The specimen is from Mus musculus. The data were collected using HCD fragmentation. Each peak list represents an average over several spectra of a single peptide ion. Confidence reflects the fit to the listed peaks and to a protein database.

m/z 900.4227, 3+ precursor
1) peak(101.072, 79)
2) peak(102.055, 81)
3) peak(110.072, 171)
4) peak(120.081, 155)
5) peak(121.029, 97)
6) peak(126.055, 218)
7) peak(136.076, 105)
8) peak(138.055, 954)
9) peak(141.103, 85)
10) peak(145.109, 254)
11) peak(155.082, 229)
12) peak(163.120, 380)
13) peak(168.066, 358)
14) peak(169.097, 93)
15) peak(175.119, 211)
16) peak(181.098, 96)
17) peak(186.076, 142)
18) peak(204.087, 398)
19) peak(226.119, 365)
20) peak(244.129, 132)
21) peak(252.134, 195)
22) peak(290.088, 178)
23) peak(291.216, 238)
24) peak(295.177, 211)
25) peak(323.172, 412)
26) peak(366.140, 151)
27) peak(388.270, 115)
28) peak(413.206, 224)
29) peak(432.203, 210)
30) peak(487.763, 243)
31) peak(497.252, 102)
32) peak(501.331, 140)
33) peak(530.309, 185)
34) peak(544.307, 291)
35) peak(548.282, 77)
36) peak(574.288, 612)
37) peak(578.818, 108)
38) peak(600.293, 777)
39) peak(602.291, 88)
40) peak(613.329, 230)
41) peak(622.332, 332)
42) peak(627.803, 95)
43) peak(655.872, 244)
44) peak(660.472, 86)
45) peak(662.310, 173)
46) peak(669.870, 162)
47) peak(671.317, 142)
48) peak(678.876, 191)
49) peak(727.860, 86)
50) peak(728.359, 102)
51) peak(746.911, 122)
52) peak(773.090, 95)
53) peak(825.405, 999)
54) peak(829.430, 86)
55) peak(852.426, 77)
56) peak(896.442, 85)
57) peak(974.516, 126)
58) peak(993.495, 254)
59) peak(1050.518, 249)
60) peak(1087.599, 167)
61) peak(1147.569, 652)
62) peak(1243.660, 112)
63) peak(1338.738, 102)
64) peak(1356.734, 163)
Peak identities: y7 at 825.405, y5 at 600.293, y11 at 1147.569, y11 2+ at 574.288, internal PQP at 323.172, internal PQ at 226.119, b9-H3PO4 2+ at 544.307, y9 at 993.495, cleaved tag at 145.109, y10 at 1050.518, b8-H3PO4 2+ at 487.763, internal PG at 155.082, y7 2+ at 413.206, y1 at 175.119, y3 at 432.203, internal PGP at 252.134, b9-H3PO4 at 1087.599, b11-H3PO4 2+ at 671.317, b3 at 501.331, b8-H3PO4 at 974.516, Y immonium at 136.076, y9 2+ at 497.252, b12-H3PO4 2+ isotope at 728.359, b10-H3PO4 2+ at 627.803, internal PA at 169.097, b12-H3PO4 2+ at 727.860, y8 at 896.442, internal PA-CO at 141.103, Q immonium at 101.072, internal PGPAPQ at 548.282
Peptide matches:
#1 [iTRAQ4plex]-LSRPSYGS[Phospho]IS[Phospho]SLPGPAPQPAPC[Carbamidomethyl]R - low
#2 [iTRAQ4plex]-LSRPS[Phospho]YGSIS[Phospho]SLPGPAPQPAPC[Carbamidomethyl]R - very low
#3 [iTRAQ4plex]-LSRPSYGS[Phospho]ISS[Phospho]LPGPAPQPAPC[Carbamidomethyl]R - very low
#4 [iTRAQ4plex]-LSRPS[Phospho]YGSISS[Phospho]LPGPAPQPAPC[Carbamidomethyl]R - very low
The fragments leave the site open.
Protein match: Natural resistance-associated macrophage protein 1 (Slc11a1, P41251)